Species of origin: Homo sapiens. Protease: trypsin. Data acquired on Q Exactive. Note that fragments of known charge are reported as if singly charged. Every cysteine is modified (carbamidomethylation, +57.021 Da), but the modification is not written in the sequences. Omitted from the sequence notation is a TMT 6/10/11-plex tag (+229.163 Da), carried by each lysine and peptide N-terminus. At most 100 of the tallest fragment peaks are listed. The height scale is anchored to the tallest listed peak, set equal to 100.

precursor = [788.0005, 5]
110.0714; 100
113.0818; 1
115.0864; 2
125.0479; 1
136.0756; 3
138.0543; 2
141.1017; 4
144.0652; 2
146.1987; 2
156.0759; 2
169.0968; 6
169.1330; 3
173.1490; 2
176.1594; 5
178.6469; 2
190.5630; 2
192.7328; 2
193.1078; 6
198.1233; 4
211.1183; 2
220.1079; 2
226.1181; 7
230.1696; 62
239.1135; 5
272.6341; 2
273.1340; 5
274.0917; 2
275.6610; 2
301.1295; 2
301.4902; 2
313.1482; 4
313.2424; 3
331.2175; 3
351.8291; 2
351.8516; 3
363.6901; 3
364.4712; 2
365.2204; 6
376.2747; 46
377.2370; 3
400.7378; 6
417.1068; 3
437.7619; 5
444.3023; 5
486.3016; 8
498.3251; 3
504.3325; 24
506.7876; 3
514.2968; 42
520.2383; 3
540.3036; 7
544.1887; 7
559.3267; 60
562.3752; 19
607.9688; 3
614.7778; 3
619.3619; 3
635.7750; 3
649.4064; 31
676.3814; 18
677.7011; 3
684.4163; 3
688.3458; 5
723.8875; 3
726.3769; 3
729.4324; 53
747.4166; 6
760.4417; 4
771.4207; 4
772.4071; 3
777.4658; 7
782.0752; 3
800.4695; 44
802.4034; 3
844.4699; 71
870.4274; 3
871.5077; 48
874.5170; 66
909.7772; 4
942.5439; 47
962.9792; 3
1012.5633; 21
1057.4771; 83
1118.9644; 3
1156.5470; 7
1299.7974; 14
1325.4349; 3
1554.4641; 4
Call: TIDLGAAAHYTGDKAS[Phospho]PDQNASTHTPQSSVK, probability 35% or TIDLGAAAHY[Phospho]TGDKASPDQNASTHTPQSSVK, probability 15% or TIDLGAAAHYTGDKASPDQNASTHT[Phospho]PQSSVK, probability 10% or TIDLGAAAHYT[Phospho]GDKASPDQNASTHTPQSSVK, probability 10%
Marked peaks for the first candidate: 110.0714 -> immonium H; 136.0756 -> immonium Y; 198.1233 -> int. PQ-CO; 211.1183 -> int. TH-CO; 226.1181 -> int. PQ; 230.1696 -> tag ion; 239.1135 -> int. TH; 273.1340 -> int. HY-CO; 301.1295 -> int. HY; 313.1482 -> int. PQS; 331.2175 -> b1; 376.2747 -> y1; 437.7619 -> y6++; 444.3023 -> b2; 540.3036 -> b9++; 559.3267 -> b3; 562.3752 -> y3; 649.4064 -> y4; 729.4324 -> b5; 760.4417 -> y5-NH3; 777.4658 -> y5; 800.4695 -> b6; 871.5077 -> b7; 874.5170 -> y6; 942.5439 -> b8